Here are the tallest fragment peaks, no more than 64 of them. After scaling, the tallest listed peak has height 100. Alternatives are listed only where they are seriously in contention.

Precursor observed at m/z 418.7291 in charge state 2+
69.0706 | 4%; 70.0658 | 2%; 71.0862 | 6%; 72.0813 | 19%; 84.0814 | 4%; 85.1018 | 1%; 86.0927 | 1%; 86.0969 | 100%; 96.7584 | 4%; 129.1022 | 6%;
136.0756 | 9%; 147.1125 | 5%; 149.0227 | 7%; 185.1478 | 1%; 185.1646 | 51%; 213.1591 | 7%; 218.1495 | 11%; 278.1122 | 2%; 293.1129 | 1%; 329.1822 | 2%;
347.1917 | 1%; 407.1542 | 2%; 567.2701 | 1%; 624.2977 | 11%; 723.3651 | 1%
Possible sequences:
  IVGGYEAK | confident, 99%
Modifications: none | Theoretical neutral mass: 835.4440 Da | Mass error: -0.4 ppm | Cleavages seen: 6 of 7 | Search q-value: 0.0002 | Neutral mass: 835.444 Da | Order taken from the database: G4-Y5
Peaks accounted for:
69.0706 | 4% [none]; 70.0658 | 2% [none]; 71.0862 | 6% [none]; 72.0813 | 19% [immonium V]; 84.0814 | 4% [immonium K-17]; 85.1018 | 1% [none]; 86.0927 | 1% [none]; 86.0969 | 100% [immonium L/I]; 96.7584 | 4% [none]; 129.1022 | 6% [y(1)-18];
136.0756 | 9% [immonium Y]; 147.1125 | 5% [y(1)]; 149.0227 | 7% [none]; 185.1478 | 1% [none]; 185.1646 | 51% [a(2)]; 213.1591 | 7% [b(2)]; 218.1495 | 11% [y(2)]; 278.1122 | 2% [internal-GGY]; 293.1129 | 1% [internal-YE]; 329.1822 | 2% [y(3)-18];
347.1917 | 1% [y(3)]; 407.1542 | 2% [internal-GGYE]; 567.2701 | 1% [y(5)]; 624.2977 | 11% [y(6)]; 723.3651 | 1% [y(7)]

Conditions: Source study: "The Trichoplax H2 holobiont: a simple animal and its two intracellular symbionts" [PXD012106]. Material from Trichoplax sp. H2 was analysed. Sample conditions: material: whole animals. Enzyme: trypsin. The peptide ions were fragmented by HCD; the mass spectrometer was Q Exactive.